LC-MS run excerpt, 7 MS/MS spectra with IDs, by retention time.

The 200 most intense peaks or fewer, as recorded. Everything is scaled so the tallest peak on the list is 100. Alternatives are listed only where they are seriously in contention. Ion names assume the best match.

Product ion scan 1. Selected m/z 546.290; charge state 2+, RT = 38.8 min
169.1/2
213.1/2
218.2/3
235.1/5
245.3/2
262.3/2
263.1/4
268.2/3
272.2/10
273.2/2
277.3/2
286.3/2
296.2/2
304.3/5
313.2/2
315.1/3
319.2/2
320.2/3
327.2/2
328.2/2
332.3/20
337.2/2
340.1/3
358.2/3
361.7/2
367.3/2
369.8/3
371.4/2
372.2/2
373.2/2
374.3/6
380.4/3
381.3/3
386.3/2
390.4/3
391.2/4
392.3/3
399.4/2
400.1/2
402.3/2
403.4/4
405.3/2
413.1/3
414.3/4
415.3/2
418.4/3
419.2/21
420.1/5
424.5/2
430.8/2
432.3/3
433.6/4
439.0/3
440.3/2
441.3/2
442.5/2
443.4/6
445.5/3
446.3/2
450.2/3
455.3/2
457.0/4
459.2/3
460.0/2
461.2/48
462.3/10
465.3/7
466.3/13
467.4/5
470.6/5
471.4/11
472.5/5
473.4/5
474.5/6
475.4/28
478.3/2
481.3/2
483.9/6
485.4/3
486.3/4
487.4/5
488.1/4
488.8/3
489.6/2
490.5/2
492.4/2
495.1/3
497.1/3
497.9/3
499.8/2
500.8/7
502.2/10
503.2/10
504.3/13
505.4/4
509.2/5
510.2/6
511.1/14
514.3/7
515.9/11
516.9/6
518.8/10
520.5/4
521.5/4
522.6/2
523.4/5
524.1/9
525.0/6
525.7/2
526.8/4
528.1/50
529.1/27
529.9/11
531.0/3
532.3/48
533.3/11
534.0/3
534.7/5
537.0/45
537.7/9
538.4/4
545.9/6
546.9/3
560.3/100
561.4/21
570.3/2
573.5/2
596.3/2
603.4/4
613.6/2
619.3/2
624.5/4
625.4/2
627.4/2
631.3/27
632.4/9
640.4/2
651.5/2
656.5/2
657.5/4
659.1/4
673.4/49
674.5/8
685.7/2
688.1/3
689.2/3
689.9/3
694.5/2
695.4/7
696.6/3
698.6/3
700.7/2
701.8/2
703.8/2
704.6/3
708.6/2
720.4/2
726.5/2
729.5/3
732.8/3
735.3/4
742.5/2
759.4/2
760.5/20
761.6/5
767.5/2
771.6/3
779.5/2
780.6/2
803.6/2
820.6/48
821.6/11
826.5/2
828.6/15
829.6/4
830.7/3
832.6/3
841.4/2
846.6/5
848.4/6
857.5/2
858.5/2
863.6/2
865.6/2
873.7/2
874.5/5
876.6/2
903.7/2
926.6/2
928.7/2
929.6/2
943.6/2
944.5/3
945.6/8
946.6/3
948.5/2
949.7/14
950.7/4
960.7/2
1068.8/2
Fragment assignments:
218.2,y2 +AK
332.3,y3 +N
461.2,y4 +E
560.3,y5 +V
673.4,y6 +I
820.6,y7 +F
949.7,y8 +E
475.4,y8++
511.1,y9++ +A
272.2,b3 +AAE
419.2,b4 +F
532.3,b5 +I
631.3,b6 +V
760.5,b7 +E
874.5,b8 +N
945.6,b9 +A
466.3,y8-H2O++
514.3,b5-H2O
504.3,a5
537.0,prec-H2O++
420.1,b4 isotope
462.3,y4 isotope
533.3,b5 isotope
561.4,y5 isotope
632.4,b6 isotope
674.5,y6 isotope
761.6,b7 isotope
821.6,y7 isotope
946.6,b9 isotope
950.7,y8 isotope
Leading candidate: AAEFIVENAK (confidence 0.99)
Monoisotopic mass: 1090.5659 Da; Share of listed intensity explained: 49%; Observed mass: 1090.565 Da

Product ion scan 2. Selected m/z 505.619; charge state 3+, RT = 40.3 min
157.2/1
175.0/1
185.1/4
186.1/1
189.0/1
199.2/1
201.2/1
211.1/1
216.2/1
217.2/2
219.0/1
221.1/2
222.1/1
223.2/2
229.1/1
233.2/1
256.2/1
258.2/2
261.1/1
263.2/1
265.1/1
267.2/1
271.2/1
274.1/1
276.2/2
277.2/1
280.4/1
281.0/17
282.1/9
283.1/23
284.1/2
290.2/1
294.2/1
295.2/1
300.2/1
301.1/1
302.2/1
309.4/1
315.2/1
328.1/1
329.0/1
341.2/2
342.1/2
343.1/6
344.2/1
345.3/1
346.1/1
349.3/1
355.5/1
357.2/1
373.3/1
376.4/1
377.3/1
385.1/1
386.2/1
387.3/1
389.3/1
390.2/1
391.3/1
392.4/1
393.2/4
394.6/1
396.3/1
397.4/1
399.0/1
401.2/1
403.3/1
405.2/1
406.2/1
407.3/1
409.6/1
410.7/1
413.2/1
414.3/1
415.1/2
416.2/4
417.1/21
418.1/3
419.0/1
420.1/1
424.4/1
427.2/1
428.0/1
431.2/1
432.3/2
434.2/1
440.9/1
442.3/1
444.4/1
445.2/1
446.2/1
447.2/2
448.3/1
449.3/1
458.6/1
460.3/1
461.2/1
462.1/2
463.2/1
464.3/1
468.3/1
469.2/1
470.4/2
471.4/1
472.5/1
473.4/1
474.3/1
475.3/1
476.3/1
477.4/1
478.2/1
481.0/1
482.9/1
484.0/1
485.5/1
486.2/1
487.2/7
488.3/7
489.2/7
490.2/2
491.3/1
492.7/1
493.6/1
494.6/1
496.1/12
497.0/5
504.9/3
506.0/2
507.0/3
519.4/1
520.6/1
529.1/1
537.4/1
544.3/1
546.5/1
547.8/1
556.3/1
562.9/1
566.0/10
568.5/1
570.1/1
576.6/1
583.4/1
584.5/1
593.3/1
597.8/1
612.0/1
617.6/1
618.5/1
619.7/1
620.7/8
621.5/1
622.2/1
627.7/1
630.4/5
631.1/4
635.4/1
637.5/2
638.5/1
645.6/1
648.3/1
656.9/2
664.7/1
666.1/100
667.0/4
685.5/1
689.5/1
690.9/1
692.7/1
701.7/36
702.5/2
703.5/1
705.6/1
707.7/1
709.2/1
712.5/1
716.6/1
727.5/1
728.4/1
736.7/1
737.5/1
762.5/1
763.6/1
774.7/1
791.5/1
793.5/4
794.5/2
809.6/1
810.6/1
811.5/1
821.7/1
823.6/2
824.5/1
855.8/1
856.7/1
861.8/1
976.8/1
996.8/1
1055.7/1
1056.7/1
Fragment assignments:
276.2,y2 +EK
566.0,y11++
630.4,y12++ +E
666.1,y13++ +A
701.7,y14++ +A
185.1,b2 +IA
620.7,b13++
Leading candidate: IAAEGLTAVAVKDEK (confidence 0.90)
Monoisotopic mass: 1513.8352 Da; Share of listed intensity explained: 37%; Observed mass: 1513.835 Da

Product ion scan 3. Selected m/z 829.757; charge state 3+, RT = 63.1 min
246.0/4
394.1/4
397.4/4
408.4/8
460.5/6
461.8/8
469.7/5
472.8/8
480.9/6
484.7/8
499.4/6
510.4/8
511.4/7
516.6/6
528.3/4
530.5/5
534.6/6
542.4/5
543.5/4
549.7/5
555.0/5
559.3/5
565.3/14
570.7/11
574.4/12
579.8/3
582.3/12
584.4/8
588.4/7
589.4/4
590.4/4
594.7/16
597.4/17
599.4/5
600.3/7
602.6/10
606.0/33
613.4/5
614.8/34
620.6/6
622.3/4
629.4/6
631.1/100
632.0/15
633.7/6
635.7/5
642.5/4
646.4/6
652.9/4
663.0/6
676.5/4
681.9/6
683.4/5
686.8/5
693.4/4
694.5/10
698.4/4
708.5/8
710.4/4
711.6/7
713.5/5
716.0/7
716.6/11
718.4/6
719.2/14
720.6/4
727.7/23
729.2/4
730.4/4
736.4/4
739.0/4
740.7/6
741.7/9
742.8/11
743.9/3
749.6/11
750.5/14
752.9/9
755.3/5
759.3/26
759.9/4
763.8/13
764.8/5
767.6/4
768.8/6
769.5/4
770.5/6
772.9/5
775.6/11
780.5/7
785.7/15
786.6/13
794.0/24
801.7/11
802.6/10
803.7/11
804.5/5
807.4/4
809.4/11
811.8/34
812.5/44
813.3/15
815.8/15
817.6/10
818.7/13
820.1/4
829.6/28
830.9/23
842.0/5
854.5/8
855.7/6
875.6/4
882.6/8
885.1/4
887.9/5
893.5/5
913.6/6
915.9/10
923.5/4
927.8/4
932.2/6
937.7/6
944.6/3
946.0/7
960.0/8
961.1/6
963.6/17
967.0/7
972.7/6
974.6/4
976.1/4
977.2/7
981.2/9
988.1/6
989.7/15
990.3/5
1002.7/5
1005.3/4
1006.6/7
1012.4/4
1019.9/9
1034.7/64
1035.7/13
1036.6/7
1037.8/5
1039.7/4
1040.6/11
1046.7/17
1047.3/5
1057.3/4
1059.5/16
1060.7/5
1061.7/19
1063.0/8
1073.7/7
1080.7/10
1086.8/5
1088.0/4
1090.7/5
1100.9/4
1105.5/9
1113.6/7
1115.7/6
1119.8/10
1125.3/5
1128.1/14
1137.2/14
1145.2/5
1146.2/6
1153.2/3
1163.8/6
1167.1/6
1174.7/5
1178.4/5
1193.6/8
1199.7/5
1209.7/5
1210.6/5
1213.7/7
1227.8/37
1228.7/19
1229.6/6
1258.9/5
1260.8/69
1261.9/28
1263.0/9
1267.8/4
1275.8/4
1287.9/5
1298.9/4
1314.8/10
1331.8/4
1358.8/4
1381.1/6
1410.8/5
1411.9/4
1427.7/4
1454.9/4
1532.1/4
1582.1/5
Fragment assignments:
397.4,y3 +YSK
510.4,y4 +L
937.7,y8
1034.7,y9 +P
1163.8,y10 +E
1260.8,y11 +P
631.1,y11++
1331.8,y12 +A
499.4,b4
1002.7,b8
1059.5,b9 +G
1227.8,b11 +PA
614.8,b11++
727.7,b13++ +PE
989.7,b18++
1128.1,b20++ +LY
1035.7,y9 isotope
1060.7,b9 isotope
1228.7,b11 isotope
1261.9,y11 isotope
Leading candidate: FLHTLENM(+15.99)GPAPEPNLTVLYSK (confidence 0.90)
Monoisotopic mass: 2486.2515 Da; Share of listed intensity explained: 25%; Observed mass: 2486.249 Da

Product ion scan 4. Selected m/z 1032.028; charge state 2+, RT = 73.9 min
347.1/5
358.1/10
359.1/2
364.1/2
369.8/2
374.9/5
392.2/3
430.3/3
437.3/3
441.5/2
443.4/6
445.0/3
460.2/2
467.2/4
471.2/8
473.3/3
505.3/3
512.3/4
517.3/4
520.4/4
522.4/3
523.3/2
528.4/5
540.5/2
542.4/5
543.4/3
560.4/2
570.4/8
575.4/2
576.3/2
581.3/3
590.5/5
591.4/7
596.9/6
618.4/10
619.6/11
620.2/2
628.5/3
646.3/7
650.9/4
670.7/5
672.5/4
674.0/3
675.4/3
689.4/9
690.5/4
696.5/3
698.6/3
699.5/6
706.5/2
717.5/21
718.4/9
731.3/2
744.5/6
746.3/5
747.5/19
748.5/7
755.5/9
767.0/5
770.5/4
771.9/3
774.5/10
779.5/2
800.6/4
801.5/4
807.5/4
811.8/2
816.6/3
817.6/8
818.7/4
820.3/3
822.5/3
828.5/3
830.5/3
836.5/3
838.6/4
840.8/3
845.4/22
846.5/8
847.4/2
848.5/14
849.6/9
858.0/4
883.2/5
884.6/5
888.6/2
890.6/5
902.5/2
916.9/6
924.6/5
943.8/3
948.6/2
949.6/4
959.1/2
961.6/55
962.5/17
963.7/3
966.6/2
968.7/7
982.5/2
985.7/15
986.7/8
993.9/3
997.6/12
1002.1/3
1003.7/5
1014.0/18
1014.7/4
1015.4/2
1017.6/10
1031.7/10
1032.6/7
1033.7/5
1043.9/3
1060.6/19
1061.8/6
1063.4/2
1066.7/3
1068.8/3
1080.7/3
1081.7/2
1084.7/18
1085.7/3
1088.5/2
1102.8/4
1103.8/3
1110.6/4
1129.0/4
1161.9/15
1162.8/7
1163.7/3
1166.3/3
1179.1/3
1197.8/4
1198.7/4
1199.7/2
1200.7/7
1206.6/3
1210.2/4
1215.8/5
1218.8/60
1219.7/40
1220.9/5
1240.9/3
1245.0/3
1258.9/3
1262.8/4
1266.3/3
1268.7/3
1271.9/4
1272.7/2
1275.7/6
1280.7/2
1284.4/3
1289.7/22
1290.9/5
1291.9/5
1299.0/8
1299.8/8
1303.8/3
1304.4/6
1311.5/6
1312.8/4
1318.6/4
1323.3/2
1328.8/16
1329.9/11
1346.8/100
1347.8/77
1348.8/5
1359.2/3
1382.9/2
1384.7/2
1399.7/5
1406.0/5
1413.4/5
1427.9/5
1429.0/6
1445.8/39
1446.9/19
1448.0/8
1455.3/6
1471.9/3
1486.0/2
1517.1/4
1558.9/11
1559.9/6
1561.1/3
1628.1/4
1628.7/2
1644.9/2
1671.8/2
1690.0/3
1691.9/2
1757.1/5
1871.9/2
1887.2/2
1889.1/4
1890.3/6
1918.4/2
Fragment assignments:
517.3,y4
747.5,y6 +TE
848.5,y7 +T
961.6,y8 +L
1060.6,y9 +V
1161.9,y10 +T
1218.8,y11 +G
1289.7,y12 +A
1346.8,y13 +G
1445.8,y14 +V
1558.9,y15 +L
1690.0,y16 +M
505.3,b4
618.4,b5 +L
717.5,b6 +V
774.5,b7 +G
845.4,b8 +A
902.5,b9 +G
1215.8,b12 +TVL
1889.1,b18
1200.7,y11-H2O
1328.8,y13-H2O
699.5,b6-H2O
884.6,b9-H2O
1084.7,b11-H2O
689.4,a6
817.6,a8
718.4,b6 isotope
748.5,y6 isotope
846.5,b8 isotope
849.6,y7 isotope
962.5,y8 isotope
1061.8,y9 isotope
1085.7,b11-H2O isotope
1162.8,y10 isotope
1219.7,y11 isotope
1290.9,y12 isotope
1329.9,y13-H2O isotope
1347.8,y13 isotope
1446.9,y14 isotope
1559.9,y15 isotope
Leading candidate: FPEMLVGAGTVLTTEQVDR (confidence 0.99)
Monoisotopic mass: 2062.0405 Da; Share of listed intensity explained: 53%; Observed mass: 2062.041 Da

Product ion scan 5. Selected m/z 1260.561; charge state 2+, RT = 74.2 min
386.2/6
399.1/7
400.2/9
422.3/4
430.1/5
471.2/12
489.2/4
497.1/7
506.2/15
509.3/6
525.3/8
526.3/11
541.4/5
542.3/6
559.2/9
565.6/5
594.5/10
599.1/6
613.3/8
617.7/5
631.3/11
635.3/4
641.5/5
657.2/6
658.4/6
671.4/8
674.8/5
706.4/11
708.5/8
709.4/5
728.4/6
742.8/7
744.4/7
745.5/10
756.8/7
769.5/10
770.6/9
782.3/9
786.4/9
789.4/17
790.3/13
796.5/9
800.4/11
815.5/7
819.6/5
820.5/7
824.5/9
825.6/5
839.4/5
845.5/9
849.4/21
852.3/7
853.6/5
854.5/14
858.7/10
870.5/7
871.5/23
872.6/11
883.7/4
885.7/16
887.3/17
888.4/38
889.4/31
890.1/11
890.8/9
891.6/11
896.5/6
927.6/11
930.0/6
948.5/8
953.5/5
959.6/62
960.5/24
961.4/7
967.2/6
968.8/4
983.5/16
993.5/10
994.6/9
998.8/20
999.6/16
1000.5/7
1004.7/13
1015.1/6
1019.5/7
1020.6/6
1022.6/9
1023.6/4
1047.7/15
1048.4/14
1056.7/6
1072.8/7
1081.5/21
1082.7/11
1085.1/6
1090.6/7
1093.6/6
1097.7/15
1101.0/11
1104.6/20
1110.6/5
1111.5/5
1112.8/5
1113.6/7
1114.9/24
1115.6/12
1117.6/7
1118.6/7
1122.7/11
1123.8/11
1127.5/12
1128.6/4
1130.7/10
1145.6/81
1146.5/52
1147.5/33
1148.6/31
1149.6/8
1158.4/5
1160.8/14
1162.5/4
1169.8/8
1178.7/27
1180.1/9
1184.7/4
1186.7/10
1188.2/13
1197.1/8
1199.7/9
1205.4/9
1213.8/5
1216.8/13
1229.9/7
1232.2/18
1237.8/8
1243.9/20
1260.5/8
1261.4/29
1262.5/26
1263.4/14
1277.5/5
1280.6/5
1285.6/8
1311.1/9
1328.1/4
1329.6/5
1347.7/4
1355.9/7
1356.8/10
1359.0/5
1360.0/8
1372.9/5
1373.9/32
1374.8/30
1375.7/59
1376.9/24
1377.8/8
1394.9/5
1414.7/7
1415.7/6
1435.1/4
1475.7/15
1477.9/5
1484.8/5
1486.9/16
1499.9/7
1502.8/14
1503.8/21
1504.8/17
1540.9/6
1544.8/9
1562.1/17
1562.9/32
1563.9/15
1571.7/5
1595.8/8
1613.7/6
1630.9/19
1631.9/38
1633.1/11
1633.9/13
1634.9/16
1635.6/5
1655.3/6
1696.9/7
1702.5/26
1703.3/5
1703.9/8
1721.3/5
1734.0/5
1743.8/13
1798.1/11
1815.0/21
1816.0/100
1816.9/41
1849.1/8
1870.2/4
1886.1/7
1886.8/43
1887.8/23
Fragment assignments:
506.2,y4
635.3,y5 +E
706.4,y6 +A
819.6,y7 +I
1375.7,y12
789.4,b7
888.4,b8 +V
959.6,b9 +A
1145.6,b11 +SV
1373.9,b13 +DI
1502.8,b14 +E
1630.9,b15 +Q
1815.0,b17 +AI
1886.1,b18 +A
489.2,y4-NH3
1544.8,y14-NH3
471.2,b4-NH3
657.2,b6-NH3
870.5,b8-H2O
871.5,b8-NH3
1484.8,b14-H2O
872.6,b8-NH3 isotope
960.5,b9 isotope
1146.5,b11 isotope
1374.8,b13 isotope
1376.9,y12 isotope
Leading candidate: KEDDGEDVASVDIEQAIAEQTEE (confidence 0.99)
Monoisotopic mass: 2519.1035 Da; Share of listed intensity explained: 24%; Observed mass: 2519.107 Da

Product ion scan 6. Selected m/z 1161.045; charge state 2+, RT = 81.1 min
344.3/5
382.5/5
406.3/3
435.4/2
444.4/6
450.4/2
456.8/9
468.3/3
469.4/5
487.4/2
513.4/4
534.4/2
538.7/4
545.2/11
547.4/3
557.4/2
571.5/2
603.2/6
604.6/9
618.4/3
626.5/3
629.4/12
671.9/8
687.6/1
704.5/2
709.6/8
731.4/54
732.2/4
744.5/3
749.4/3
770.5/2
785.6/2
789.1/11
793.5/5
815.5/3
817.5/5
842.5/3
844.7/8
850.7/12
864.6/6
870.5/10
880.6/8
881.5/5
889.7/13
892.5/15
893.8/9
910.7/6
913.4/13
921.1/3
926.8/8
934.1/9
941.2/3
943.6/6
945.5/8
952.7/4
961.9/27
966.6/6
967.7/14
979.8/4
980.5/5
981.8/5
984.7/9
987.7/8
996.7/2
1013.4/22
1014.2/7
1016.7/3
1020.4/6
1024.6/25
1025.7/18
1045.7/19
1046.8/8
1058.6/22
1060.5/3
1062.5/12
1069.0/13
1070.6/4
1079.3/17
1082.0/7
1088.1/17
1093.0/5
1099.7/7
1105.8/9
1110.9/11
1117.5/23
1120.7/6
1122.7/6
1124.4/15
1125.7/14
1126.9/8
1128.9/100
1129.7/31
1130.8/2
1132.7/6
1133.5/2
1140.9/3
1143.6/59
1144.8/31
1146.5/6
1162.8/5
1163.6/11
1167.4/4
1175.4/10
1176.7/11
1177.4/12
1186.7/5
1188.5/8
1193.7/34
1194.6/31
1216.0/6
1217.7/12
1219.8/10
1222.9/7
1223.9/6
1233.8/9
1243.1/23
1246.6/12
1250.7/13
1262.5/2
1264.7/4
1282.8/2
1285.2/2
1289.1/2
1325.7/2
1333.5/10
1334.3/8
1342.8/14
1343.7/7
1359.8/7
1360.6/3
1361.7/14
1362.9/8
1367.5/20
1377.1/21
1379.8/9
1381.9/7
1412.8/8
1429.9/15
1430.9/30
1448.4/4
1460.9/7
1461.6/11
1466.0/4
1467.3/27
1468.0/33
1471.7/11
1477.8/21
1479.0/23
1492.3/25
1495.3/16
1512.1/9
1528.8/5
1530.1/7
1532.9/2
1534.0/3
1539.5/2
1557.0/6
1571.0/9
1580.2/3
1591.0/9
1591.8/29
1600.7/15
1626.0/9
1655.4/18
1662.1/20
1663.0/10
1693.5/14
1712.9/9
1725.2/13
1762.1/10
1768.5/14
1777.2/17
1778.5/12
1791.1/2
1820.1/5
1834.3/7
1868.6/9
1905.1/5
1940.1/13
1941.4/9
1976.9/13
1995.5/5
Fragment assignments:
382.5,y3 +YAE
545.2,y4 +Y
731.4,y6 +AD
844.7,y7 +I
943.6,y8 +V
1128.9,y10 +GQ
1342.8,y12 +TI
1429.9,y13 +S
1528.8,y14 +V
1820.1,y17 +SGF
793.5,b8
892.5,b9 +V
1193.7,b12 +STI
1250.7,b13 +G
1477.8,b15 +QV
1591.0,b16 +I
1662.1,b17 +A
1940.1,b19 +DY
1325.7,y12-NH3
1412.8,y13-NH3
571.5,b6-H2O
1062.5,b11-H2O
1361.7,b14-NH3
1460.9,b15-NH3
618.4,a7
864.6,a9
732.2,y6 isotope
1129.7,y10 isotope
1194.6,b12 isotope
1343.7,y12 isotope
1362.9,b14-NH3 isotope
1479.0,b15 isotope
1663.0,b17 isotope
Leading candidate: GSLDESGFVSTIGQVIADYYAE (confidence 0.90)
Monoisotopic mass: 2320.0747 Da; Share of listed intensity explained: 27%; Observed mass: 2320.075 Da

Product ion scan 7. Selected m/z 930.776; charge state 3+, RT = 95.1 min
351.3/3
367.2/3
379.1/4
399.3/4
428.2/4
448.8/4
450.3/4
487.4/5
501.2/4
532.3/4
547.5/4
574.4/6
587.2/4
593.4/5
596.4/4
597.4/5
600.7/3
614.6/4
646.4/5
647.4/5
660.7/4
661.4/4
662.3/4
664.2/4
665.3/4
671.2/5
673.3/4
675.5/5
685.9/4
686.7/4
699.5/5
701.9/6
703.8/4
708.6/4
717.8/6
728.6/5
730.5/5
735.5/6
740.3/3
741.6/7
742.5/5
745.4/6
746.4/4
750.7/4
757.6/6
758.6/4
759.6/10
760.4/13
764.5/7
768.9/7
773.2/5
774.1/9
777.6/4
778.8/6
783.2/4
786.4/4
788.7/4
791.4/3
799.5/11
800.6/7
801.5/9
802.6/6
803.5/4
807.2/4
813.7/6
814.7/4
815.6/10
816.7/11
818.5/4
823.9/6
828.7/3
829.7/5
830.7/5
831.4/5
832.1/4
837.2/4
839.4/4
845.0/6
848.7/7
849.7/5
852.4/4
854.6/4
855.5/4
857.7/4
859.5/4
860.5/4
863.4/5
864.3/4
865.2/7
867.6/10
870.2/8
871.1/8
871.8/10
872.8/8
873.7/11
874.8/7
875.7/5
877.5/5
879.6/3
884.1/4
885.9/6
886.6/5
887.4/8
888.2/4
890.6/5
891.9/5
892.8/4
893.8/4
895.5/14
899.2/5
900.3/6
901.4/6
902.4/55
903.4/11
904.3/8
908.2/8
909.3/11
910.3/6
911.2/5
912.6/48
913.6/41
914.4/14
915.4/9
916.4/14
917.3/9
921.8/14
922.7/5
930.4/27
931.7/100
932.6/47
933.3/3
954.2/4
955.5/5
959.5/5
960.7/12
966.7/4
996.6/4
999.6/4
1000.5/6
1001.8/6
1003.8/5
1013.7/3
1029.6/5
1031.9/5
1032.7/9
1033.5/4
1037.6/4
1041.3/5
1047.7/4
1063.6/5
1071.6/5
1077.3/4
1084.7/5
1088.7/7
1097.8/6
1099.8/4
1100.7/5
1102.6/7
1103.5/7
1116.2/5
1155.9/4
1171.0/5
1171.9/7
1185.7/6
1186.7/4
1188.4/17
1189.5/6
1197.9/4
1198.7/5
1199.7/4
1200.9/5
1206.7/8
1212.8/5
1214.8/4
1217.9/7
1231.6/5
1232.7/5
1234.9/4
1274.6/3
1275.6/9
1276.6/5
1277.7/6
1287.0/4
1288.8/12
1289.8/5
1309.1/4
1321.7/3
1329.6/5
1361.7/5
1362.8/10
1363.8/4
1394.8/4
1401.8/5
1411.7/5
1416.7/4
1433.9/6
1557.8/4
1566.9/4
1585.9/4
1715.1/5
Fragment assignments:
379.1,y3 +GFR
450.3,y4 +A
597.4,y5 +F
799.5,y7 +AM
1185.7,y10 +WEA
735.5,y13++ +GQV
1071.6,y19++
764.5,b7
1063.6,b10 +GEI
1321.7,b12 +EE
1097.8,b20++
1171.0,b21++ +F
1206.7,b22++ +A
800.6,y7 isotope
1186.7,y10 isotope
Leading candidate: TYTLLGDGEIEEGQVWEAAMFAGFR (confidence 0.90)
Monoisotopic mass: 2789.3007 Da; Share of listed intensity explained: 6%; Observed mass: 2789.306 Da

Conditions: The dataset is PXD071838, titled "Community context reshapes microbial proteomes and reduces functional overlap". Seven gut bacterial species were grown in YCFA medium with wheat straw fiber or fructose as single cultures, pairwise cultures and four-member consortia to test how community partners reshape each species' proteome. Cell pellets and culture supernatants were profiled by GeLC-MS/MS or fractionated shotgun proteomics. Proteolysis: trypsin. Dissociation method: CID. The fragment scans are low resolution (about ±0.5 m/z).